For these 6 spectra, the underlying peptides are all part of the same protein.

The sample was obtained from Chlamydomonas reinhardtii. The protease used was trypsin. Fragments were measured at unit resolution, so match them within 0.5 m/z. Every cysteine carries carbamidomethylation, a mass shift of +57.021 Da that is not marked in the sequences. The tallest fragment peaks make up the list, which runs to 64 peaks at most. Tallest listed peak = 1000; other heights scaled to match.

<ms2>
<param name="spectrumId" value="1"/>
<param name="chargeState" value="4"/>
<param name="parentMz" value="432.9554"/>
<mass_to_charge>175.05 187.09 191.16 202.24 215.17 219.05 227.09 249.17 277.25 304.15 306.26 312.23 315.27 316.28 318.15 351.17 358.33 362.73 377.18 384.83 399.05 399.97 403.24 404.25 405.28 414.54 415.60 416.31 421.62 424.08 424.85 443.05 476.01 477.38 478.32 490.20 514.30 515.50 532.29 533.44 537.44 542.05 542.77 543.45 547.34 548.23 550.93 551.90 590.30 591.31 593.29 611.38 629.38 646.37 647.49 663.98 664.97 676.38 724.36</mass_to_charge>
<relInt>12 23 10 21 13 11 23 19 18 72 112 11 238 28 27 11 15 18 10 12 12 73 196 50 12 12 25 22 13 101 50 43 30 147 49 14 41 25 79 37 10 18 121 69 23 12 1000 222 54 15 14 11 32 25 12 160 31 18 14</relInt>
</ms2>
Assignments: 304.15 = y2, 403.24 = y3, 202.24 = y3++, 532.29 = y4, 629.38 = y5, 315.27 = y5++, 477.38 = b8++, 550.93 = b9++, 663.98 = b11++, 514.30 = y4-H2O, 404.25 = y3 13C, 533.44 = y4 13C
Assignment: HIQGDRMDFPEVER - 0.99

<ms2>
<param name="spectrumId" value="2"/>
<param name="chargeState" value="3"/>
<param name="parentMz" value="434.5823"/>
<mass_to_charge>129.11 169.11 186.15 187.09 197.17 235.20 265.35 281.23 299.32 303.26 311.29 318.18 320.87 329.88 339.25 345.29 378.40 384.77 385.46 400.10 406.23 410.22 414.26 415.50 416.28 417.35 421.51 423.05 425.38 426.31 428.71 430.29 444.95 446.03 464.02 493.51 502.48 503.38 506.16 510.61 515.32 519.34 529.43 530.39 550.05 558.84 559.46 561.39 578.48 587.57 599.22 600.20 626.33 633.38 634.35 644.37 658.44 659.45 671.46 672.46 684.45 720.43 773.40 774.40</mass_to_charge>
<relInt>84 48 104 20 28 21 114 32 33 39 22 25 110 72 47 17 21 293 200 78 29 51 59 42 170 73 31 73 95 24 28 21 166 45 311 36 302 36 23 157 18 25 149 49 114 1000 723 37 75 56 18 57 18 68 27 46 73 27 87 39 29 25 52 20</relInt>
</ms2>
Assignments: 303.26 = y2, 416.28 = y3, 529.43 = y4, 265.35 = y4++, 658.44 = y5, 444.95 = y7++, 502.48 = y8++, 558.84 = y9++, 186.15 = b2, 299.32 = b3, 414.26 = b4, 515.32 = b5, 644.37 = b6, 773.40 = b7, 578.48 = b10++, 129.11 = y1-H2O, 320.87 = y5-H2O++, 385.46 = y6-H2O++, 550.05 = y9-H2O++, 169.11 = b2-NH3, 281.23 = b3-H2O, 530.39 = y4 13C, 659.45 = y5 13C, 774.40 = b7 13C
Assignment: GKLDTEELLRK - 0.99

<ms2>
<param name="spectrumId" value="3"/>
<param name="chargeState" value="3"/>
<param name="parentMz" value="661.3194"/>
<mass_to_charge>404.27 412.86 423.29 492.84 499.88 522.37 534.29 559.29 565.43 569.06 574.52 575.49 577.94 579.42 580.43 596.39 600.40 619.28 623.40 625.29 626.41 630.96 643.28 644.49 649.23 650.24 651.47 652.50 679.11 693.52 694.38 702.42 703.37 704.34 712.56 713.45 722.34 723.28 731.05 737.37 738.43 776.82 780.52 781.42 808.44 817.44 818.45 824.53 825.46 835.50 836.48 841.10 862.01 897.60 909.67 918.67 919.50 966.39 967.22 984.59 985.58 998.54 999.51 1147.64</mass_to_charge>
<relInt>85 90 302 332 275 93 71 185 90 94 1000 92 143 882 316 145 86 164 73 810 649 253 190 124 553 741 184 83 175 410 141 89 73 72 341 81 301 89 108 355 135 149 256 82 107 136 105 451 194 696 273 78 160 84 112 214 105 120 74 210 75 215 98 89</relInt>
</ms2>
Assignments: 423.29 = y3, 522.37 = y4, 579.42 = y5, 650.24 = y6, 737.37 = y7, 824.53 = y8, 412.86 = y8++, 984.59 = y9, 492.84 = y9++, 1147.64 = y10, 574.52 = y10++, 630.96 = y11++, 712.56 = y12++, 841.10 = y14++, 897.60 = y15++, 559.29 = b5, 722.34 = b6, 835.50 = b7, 998.54 = b8, 499.88 = b8++, 623.40 = b10++, 702.42 = b12++, 731.05 = b13++, 780.52 = b14++, 862.01 = b15++, 918.67 = b16++, 817.44 = b7-H2O, 693.52 = b12-H2O++, 909.67 = b16-H2O++, 580.43 = y5 13C, 723.28 = b6 13C, 738.43 = y7 13C, 825.46 = y8 13C, 836.48 = b7 13C, 985.58 = y9 13C, 999.51 = b8 13C
Assignment: STLEQYIYCSSAGVYLK - 0.99

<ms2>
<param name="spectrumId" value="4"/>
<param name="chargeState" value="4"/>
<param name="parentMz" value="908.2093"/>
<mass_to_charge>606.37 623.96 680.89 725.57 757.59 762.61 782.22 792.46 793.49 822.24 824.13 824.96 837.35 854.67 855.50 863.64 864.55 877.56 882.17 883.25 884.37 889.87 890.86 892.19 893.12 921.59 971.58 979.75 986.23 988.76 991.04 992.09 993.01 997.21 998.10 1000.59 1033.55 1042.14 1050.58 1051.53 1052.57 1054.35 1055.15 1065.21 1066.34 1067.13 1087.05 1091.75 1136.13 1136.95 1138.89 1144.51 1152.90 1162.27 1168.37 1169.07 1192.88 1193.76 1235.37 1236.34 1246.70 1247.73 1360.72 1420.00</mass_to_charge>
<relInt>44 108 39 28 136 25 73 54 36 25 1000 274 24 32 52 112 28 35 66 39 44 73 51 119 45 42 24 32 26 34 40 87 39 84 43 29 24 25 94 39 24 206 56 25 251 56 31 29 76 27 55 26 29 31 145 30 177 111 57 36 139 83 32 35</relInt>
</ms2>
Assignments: 606.37 = y4, 792.46 = y5, 921.59 = y6, 1050.58 = y7, 1246.70 = y9, 623.96 = y9++, 1360.72 = y10, 1168.37 = y29+++, 863.64 = b15++, 892.19 = b16++, 997.21 = b18++, 1054.35 = b19++, 757.59 = b20+++, 1192.88 = b21++, 793.49 = y5 13C, 1051.53 = y7 13C, 1247.73 = y9 13C
Assignment: KSGVNFTSIRPVYIYGPLNYNPVEEWFFHR - 0.99

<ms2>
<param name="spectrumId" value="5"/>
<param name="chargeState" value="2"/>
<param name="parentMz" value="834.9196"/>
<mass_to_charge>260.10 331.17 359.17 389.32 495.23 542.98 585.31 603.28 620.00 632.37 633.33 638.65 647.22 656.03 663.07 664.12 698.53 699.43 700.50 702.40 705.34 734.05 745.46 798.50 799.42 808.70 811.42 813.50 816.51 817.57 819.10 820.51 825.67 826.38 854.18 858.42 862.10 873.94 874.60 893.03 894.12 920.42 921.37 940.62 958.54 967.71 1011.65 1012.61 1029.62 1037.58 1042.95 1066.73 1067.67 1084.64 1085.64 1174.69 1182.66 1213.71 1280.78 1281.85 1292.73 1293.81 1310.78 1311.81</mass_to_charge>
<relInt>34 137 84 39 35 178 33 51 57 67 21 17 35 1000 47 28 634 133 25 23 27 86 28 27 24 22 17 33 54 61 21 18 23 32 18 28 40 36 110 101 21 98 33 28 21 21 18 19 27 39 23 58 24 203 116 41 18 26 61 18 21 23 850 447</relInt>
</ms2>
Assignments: 495.23 = y4, 632.37 = y5, 745.46 = y6, 1084.64 = y9, 542.98 = y9++, 1213.71 = y10, 1310.78 = y11, 656.03 = y11++, 734.05 = y13++, 260.10 = b3, 359.17 = b4, 585.31 = b6, 811.42 = b8, 1037.58 = b10, 1174.69 = b11, 1292.73 = y11-H2O, 331.17 = a4, 633.33 = y5 13C, 1085.64 = y9 13C, 1311.81 = y11 13C
Assignment: AMGVPEPELIHYNAK - 0.99

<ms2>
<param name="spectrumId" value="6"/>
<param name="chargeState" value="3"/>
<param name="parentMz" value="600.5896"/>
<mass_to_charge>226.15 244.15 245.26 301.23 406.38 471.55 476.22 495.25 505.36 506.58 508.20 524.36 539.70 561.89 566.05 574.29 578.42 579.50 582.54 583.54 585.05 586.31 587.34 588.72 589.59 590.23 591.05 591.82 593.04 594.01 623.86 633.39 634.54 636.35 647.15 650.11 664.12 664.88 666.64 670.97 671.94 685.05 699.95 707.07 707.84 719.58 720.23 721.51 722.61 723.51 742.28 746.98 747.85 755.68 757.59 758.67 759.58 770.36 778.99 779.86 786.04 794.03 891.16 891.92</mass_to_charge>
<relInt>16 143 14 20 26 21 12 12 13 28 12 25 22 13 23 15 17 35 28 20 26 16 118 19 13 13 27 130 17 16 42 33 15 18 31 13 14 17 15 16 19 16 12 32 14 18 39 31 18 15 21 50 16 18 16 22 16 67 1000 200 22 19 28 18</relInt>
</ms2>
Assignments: 244.15 = y2, 647.15 = y11++, 786.04 = y13++, 742.28 = b6, 721.51 = b12++, 778.99 = b13++, 587.34 = b5-H2O
Assignment: NDMM[Oxidation]PHREEDAVDPK - 0.85 / NDM[Oxidation]MPHREEDAVDPK - 0.15
Same sequence; the site is what is uncertain.

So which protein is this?
38 kDa ribosome-associated protein (Rap38, Q6Y682).

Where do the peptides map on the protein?
HIQGDRMDFPEVER (116-129), STLEQYIYCSSAGVYLK (159-175), NDMMPHREEDAVDPK (176-190), GKLDTEELLRK (195-205), KSGVNFTSIRPVYIYGPLNYNPVEEWFFHR (205-234), AMGVPEPELIHYNAK (297-311).

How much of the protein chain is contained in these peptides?
Sequence coverage is 25% (101 of 401 residues).